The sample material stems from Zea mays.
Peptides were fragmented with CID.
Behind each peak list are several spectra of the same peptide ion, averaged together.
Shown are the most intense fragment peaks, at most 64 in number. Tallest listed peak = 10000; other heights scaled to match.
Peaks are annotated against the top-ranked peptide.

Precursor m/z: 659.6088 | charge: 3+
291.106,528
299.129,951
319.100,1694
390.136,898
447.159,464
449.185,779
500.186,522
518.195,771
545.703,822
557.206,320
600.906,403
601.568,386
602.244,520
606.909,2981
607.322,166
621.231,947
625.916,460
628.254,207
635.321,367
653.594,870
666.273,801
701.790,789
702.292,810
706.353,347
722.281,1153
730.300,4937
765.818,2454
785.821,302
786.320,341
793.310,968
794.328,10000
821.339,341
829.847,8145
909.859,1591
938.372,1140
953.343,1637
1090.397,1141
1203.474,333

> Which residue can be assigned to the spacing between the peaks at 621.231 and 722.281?
The peaks are 101.050 apart, matching threonine (T) with residue mass 101.048.

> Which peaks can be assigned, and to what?
y4 449.185
y6 621.231
y7 722.281
y8 793.310
y9 953.343
y10 1090.397
y10(2+) 545.703
y11 1203.474
y11(2+) 602.244
y12(2+) 666.273
y13(2+) 701.790
y14(2+) 730.300
y15(2+) 765.818
y16(2+) 794.328
y17(2+) 829.847
y18(2+) 909.859
y18(3+) 606.909
y19(2+) 938.372
y19(3+) 625.916
b3 319.100
b4 390.136
b5 447.159
b6 518.195
b13(2+) 628.254
y16-NH3(2+) 785.821
y17-NH3(2+) 821.339
b6-H2O 500.186
b7-H2O 557.206
a3 291.106
prec-H2O(3+) 653.594
y13(2+)+i 702.292
y16-NH3(2+)+i 786.320

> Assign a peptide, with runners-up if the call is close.
TGC[Carbamidomethyl]AGAGAQLHC[Carbamidomethyl]ATGDC[Carbamidomethyl]GGR - very strong